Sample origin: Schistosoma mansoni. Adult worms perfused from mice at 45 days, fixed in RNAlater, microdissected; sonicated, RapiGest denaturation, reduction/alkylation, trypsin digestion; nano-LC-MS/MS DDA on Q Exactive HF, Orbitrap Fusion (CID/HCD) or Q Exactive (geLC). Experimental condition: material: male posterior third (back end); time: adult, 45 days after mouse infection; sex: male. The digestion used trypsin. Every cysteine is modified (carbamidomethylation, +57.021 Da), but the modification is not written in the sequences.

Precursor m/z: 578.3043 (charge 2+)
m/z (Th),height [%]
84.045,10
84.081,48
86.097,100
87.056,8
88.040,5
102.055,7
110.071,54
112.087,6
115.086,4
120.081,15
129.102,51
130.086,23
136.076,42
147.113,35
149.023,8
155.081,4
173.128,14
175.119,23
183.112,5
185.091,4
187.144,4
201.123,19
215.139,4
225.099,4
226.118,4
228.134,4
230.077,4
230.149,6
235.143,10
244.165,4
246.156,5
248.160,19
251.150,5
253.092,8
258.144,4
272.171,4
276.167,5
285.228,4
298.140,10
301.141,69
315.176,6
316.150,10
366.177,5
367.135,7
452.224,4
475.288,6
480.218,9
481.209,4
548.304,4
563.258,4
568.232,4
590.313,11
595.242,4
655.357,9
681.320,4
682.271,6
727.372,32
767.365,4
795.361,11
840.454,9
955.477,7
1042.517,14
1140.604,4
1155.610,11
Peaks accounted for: 84.081 is imm(K-NH3); 86.097 is imm(L/I); 87.056 is imm(N); 88.040 is imm(D); 110.071 is imm(H); 129.102 is y1-H2O; 130.086 is y1-NH3; 147.113 is y1; 173.128 is a2; 183.112 is b2-H2O; 187.144 is int(IT-CO); 201.123 is b2; 215.139 is int(IT); 225.099 is int(HD-CO); 228.134 is int(NI); 230.077 is int(DN); 230.149 is y2-H2O; 248.160 is y2; 251.150 is int(LH); 253.092 is int(HD); 298.140 is b3-H2O; 316.150 is b3; 366.177 is int(DLH); 367.135 is int(HDN); 475.288 is y4; 480.218 is int(LHDN); 590.313 is y5; 681.320 is b6; 727.372 is y6; 767.365 is a7; 795.361 is b7; 840.454 is y7; 955.477 is y8; 1042.517 is y9
Ranked matches:
1. LSDLHDNITK (0.99)
Modifications: none
Share of listed intensity explained: 66%
Bonds covered: 9 of 9
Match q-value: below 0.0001
Observed mass: 1154.594 Da
Residues the ladder does not order: none